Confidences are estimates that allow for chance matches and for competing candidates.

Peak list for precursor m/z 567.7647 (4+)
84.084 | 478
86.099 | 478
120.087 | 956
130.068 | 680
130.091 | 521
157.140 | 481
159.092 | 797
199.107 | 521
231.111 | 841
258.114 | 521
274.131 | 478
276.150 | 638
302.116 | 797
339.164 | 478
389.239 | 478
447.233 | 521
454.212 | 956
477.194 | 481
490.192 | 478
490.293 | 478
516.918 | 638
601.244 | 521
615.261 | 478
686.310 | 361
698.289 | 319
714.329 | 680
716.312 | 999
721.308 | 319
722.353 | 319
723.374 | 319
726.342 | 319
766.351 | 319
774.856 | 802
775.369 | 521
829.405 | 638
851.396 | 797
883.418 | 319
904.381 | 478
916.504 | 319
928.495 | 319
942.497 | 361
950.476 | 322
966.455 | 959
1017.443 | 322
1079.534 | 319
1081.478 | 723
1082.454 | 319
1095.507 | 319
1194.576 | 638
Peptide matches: {"LAWDFSPEQLDHLFDC[+57.0215]FK": "90%"}
Modifications: carbamidomethylation on C16
Monoisotopic mass: 2267.0357 Da
Residues the ladder does not order: L1-S6, E8-Q9, F14-D15, C16-K18
Assigned peaks:
m/z 454.212: y3
m/z 716.312: y5
m/z 829.405: y6
m/z 966.455: y7
m/z 1081.478: y8
m/z 1194.576: y9
m/z 726.342: y11^2
m/z 774.856: y12^2
m/z 516.918: y12^3
m/z 698.289: y5-H2O
m/z 766.351: y12-NH3^2
m/z 883.418: y14-NH3^2
m/z 86.099: imm. L/I
m/z 159.092: imm. W

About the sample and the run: Source species: Homo sapiens. Sample conditions: strain: 201B7 induced pluripotent stem cell line (passage 32); material: cell lysate tryptic digest. Enzyme used for proteolysis: trypsin. The mass spectrometer used for acquisition was TripleTOF 5600.